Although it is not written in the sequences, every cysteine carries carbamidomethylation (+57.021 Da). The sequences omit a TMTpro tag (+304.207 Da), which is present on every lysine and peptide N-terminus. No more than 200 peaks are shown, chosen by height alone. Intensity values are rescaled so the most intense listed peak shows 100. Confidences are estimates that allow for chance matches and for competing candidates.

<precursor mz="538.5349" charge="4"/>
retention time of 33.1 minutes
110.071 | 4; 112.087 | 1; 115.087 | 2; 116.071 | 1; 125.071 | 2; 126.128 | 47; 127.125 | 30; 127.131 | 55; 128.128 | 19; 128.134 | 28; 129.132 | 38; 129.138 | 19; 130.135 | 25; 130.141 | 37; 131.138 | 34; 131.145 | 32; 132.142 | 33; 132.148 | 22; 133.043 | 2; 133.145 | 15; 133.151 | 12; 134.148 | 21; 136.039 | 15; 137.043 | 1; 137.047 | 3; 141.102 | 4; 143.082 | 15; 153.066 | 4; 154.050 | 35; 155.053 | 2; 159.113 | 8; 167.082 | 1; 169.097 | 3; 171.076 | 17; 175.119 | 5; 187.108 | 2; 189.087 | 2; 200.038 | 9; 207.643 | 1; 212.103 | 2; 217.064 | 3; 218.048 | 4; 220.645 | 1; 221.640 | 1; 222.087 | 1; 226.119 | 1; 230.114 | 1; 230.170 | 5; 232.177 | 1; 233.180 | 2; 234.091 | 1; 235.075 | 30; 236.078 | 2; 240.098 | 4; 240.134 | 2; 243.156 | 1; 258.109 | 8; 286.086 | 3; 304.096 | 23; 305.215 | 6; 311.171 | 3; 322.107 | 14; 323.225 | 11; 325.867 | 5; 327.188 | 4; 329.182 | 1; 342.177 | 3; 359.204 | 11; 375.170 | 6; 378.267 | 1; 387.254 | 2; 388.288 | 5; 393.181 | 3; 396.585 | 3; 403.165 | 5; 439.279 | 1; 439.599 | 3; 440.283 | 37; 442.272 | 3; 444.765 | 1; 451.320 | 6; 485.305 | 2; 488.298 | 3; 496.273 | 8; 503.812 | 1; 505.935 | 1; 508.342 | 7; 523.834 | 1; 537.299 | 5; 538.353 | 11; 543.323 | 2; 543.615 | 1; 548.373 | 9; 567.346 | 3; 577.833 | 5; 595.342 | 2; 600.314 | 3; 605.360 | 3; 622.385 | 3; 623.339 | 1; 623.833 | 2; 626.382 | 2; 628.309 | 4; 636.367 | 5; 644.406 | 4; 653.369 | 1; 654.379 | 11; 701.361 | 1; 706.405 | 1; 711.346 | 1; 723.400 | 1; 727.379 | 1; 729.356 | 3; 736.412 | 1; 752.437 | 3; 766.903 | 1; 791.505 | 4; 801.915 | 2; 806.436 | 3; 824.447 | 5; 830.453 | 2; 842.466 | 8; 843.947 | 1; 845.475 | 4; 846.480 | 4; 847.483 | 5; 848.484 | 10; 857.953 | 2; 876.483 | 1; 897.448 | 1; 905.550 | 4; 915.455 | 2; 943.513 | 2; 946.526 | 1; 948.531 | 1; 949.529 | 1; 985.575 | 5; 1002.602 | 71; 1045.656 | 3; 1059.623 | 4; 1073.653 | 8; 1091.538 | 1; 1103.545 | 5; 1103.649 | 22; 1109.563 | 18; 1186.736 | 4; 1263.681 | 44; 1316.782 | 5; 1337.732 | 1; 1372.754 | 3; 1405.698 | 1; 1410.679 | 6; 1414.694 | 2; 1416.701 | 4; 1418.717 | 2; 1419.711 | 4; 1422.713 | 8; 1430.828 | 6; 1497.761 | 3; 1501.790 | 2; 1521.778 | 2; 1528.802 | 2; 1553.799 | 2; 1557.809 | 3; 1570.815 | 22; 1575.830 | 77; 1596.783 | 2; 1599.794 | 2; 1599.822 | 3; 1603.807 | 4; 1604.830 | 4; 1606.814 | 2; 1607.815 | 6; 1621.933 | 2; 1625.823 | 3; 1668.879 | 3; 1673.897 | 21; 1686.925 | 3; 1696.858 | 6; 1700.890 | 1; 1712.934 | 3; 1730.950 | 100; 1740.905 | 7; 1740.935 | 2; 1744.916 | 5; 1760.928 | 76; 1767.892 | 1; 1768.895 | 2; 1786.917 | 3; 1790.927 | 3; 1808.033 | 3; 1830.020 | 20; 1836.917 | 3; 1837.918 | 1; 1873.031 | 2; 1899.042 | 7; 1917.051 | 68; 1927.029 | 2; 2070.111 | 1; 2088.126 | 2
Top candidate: SM(+15.99)SVYCTPNKPSR (confidence 99%)
Mods: oxidation on M2 | Chemical formula: C79[13C]14H153N21[15N]4O28S2 | Cleavages seen: 7 of 12 | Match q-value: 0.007 | Order not shown by the fragments: S1-Y5, P11-S12
Assigned peaks: 112.087 is immonium R-NH3; 126.128 is reporter ion; 127.125 is reporter ion; 127.131 is reporter ion; 128.128 is reporter ion; 128.134 is reporter ion; 129.132 is reporter ion; 129.138 is reporter ion; 130.135 is reporter ion; 130.141 is reporter ion; 131.138 is reporter ion; 131.145 is reporter ion; 132.142 is reporter ion; 132.148 is reporter ion; 133.043 is immonium C(cam); 133.145 is reporter ion; 133.151 is reporter ion; 134.148 is reporter ion; 175.119 is y1; 305.215 is tag ion; 342.177 is y3-NH3; 359.204 is y3; 387.254 is y4-H2O²⁺; 444.765 is y5-NH3²⁺; 543.323 is y7-H2O²⁺; 623.339 is y8-H2O²⁺; 623.833 is y8-NH3²⁺; 791.505 is y4; 824.447 is b5-CH4SO; 905.550 is y5; 985.575 is y6-NH3; 1002.602 is y6; 1103.649 is y7; 1263.681 is y8

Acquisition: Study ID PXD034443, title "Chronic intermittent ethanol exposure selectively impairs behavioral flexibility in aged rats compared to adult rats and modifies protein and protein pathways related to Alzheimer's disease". The sample was obtained from Rattus norvegicus. Experimental condition: material: hippocampus; time: young adult (8 weeks old at start); tmt mix: ethanol gavage and water gavage rats; fraction: 11. Protein digestion was performed with trypsin. Spectra from Q Exactive HF.